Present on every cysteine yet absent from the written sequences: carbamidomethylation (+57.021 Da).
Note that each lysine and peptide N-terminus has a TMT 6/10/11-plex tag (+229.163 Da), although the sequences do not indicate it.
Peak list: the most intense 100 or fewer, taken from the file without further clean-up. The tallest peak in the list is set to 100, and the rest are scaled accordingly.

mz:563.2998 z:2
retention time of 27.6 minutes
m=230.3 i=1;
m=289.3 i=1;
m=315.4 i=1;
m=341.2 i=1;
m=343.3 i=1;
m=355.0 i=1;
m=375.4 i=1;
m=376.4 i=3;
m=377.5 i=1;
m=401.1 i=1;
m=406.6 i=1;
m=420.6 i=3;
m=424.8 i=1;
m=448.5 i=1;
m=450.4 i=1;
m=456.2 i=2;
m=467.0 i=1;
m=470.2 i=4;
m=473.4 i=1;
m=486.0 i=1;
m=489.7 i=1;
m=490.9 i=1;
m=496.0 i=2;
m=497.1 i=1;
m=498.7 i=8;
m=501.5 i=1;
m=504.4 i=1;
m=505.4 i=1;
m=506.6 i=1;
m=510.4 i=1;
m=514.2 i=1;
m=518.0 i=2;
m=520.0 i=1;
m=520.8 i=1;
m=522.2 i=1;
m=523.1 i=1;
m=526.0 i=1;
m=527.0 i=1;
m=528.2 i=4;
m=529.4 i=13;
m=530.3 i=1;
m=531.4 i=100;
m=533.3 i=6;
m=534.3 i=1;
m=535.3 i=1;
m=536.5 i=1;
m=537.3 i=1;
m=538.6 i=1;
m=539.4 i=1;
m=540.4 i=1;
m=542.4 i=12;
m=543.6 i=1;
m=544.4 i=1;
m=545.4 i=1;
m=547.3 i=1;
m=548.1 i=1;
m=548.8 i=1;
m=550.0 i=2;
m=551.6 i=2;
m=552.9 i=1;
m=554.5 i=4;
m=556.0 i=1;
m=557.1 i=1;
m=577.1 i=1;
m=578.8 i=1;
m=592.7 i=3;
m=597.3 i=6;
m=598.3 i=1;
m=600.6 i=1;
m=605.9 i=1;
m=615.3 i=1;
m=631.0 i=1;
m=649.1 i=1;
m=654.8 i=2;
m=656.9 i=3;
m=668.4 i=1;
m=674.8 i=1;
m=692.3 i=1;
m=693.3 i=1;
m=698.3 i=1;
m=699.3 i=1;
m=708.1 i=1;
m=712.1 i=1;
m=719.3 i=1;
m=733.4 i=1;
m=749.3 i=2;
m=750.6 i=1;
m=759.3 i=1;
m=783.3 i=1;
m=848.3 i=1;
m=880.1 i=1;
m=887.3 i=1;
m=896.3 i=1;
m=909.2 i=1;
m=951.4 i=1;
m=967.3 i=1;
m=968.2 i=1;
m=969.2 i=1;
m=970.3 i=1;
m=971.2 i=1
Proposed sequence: IADM[Oxidation]GFAR - 60%
Precursor neutral mass: 1124.585 Da
Fragment annotation: 529.4 = b(3), 597.3 = y(5), 554.5 = prec-H2O++, 530.3 = b(3) isotope, 598.3 = y(5) isotope

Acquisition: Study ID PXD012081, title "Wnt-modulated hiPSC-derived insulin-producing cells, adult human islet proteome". Derived from Homo sapiens. The sample: run type: fraction series; material: hiPSC-derived pancreatic endocrine cells and adult pancreatic islets (mixed in TMT pool); extract: basic pH reversed-phase peptide fraction. Proteolysis: trypsin. Measured on Orbitrap Fusion (CID). Fragments were measured at unit resolution, so match them within 0.5 m/z.